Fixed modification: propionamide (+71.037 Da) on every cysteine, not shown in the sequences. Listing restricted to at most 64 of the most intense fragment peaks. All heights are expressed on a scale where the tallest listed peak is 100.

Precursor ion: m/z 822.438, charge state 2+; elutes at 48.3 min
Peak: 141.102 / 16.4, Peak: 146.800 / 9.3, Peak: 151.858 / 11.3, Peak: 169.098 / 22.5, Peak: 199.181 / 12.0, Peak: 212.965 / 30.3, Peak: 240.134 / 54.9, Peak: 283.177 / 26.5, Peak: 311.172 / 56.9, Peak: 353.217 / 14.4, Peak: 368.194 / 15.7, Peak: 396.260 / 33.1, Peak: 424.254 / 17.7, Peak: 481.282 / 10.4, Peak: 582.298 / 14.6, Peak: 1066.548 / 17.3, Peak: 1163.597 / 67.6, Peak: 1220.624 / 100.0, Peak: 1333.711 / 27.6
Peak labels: no ion series assigned
Matches: unassigned
Measured neutral mass: 1642.861 Da

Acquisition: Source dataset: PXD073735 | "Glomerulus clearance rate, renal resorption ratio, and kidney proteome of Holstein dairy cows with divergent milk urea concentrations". The material is from Bos taurus. Recorded for this sample: strain: German Holstein; material: kidney cortex and medulla; medium: total mixed ration, 15% crude protein. Proteolytic enzyme: trypsin. Which instrument? Q Exactive HF.